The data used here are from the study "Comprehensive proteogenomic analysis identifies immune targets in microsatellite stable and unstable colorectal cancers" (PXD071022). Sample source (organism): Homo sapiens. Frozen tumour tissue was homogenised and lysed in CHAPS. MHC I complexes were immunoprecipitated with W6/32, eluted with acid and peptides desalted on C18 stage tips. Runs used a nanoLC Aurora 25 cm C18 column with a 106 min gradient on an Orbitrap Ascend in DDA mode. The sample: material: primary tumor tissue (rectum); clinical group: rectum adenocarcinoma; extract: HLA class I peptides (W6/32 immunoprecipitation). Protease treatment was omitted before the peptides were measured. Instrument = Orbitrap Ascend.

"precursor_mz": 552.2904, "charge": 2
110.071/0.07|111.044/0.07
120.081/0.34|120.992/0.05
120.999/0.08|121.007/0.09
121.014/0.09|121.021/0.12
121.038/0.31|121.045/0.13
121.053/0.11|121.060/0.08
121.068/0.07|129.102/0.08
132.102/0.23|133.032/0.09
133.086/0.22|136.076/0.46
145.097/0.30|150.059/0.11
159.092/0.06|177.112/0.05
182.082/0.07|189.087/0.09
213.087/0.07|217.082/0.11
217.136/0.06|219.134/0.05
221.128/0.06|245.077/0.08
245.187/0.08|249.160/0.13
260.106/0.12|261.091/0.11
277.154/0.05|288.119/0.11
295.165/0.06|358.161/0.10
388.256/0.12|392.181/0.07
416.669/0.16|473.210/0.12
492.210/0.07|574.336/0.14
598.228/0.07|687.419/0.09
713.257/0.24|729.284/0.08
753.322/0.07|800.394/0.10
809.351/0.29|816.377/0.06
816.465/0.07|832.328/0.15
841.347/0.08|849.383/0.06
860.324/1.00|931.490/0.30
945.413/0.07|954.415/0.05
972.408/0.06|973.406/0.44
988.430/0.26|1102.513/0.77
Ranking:
- TADELWKGAL (highly likely, 90%)
PTMs: none
Elemental formula: C50H78N12O16
Theoretical neutral mass: 1102.5659 Da
Precursor mass error: +0.3 ppm
Protein match: Small ribosomal subunit protein uS5m (MRPS5, P82675)
Protein's organism: Homo sapiens
Fragment ions: y1 (132.102), a2 (145.097), Imm-W (159.092), b3 (288.119), y4 (388.256), y5 (574.336), y6 (687.419), y7 (816.465), y8 (931.490)